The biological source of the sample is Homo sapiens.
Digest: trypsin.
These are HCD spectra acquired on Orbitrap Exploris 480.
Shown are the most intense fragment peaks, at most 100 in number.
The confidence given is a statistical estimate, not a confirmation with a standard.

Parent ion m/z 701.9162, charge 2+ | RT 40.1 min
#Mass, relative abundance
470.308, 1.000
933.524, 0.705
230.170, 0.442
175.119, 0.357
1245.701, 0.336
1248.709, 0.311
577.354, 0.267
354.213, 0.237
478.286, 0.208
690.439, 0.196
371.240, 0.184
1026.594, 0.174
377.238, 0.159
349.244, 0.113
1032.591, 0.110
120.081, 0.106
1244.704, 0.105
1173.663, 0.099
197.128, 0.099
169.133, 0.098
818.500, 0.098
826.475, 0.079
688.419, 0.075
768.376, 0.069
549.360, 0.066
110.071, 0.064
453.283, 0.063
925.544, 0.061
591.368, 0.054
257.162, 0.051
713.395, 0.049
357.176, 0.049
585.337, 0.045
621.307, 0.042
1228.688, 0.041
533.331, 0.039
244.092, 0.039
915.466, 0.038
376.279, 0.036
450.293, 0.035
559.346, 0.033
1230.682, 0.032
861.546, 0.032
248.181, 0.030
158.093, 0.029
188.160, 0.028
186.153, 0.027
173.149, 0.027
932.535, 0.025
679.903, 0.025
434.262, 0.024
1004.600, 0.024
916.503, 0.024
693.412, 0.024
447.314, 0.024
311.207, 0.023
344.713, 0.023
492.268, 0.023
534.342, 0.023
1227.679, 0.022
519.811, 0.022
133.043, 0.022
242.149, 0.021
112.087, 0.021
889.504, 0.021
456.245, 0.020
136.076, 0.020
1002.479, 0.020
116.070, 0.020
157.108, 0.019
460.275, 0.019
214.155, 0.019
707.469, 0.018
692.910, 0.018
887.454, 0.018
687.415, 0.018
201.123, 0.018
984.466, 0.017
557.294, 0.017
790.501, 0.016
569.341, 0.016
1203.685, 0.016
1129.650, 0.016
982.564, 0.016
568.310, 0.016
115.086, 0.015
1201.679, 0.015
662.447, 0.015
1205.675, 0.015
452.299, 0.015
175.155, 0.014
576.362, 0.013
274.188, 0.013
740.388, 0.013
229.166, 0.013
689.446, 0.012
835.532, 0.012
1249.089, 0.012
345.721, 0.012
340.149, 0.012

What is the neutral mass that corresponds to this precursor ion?
Computed: 1401.818 Da. Method: (m/z − 1.00728) × 2.

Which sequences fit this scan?
(tmt)-FTVLQDVPVR 0.99

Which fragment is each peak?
{"112.087": "imm R-NH3", "120.081": "imm F", "157.108": "y1-H2O", "158.093": "y1-NH3", "169.133": "internal-VP-CO", "175.119": "y1", "197.128": "internal-VP", "201.123": "internal-TV", "214.155": "internal-LQ-CO", "230.170": "whole tag", "242.149": "internal-LQ", "244.092": "internal-QD", "257.162": "y2-NH3", "274.188": "y2", "349.244": "a1", "354.213": "y3-NH3", "357.176": "internal-LQD", "371.240": "y3", "377.238": "b1", "450.293": "a2", "452.299": "y4-H2O", "453.283": "y4-NH3", "456.245": "internal-VLQD", "460.275": "b2-H2O", "470.308": "y4", "478.286": "b2", "549.360": "a3", "559.346": "b3-H2O", "568.310": "y5-NH3", "577.354": "b3", "585.337": "y5", "662.447": "a4", "690.439": "b4", "692.910": "parent-H2O²⁺", "693.412": "parent-H2O²⁺ iso1", "713.395": "y6", "790.501": "a5", "818.500": "b5", "826.475": "y7", "916.503": "b6-NH3", "925.544": "y8", "933.524": "b6", "1004.600": "a7", "1026.594": "y9", "1032.591": "b7", "1129.650": "b8"}

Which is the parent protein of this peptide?
Alpha-2-macroglobulin (A2M, P01023), residues 1431 to 1440.

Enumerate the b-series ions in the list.
b1, b2, b3, b4, b5, b6, b7 and b8.

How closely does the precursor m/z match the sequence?
Theory gives m/z 701.9164; the error is then -0.3 ppm.